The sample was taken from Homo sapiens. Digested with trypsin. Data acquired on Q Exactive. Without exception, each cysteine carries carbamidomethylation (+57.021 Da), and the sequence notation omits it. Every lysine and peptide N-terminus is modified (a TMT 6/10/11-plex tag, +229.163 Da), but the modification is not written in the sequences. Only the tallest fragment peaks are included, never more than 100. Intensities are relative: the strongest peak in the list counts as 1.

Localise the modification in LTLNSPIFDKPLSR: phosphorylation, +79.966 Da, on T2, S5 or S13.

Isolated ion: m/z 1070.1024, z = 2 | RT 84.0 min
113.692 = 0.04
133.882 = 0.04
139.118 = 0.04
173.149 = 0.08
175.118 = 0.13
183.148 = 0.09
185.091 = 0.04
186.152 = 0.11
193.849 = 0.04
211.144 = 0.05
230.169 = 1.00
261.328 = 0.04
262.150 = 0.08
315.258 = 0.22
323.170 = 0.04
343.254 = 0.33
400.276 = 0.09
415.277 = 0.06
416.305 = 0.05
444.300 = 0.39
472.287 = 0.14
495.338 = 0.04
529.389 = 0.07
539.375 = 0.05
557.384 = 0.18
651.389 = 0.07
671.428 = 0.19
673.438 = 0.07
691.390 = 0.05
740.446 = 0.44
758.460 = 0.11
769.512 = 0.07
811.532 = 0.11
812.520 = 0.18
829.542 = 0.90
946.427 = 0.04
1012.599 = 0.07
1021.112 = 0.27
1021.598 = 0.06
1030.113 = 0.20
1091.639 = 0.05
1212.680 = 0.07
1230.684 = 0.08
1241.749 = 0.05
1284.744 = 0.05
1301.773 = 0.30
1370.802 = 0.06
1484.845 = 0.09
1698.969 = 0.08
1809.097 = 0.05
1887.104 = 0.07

S5 is the modified position, so the peptide reads LTLNS[+79.9663]PIFDKPLSR. Judged by b2 at 444.300, b3 at 557.384 and b4 at 671.428, the fit is to S5 and not to T2. The ion evidence from y4 at 472.287, y5 at 829.542 and y9 at 1301.773 matches a modified S5 and not a modification on S13.

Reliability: 99%
What each peak is:
175.118: y1
183.148: internal PI-CO
211.144: internal PI
230.169: whole tag
262.150: y2
315.258: a1
343.254: b1
416.305: a2
444.300: b2
472.287: y4
529.389: a3
539.375: b3-H2O
557.384: b3
651.389: y9^2
671.428: b4
740.446: b5-H3PO4
811.532: y5-H2O
812.520: y5-NH3
829.542: y5
1021.112: precursor-H3PO4^2
1091.639: y7
1212.680: b9-H3PO4
1284.744: y9-NH3
1301.773: y9
1370.802: y10-H3PO4
1484.845: y11-H3PO4
1698.969: y13-H3PO4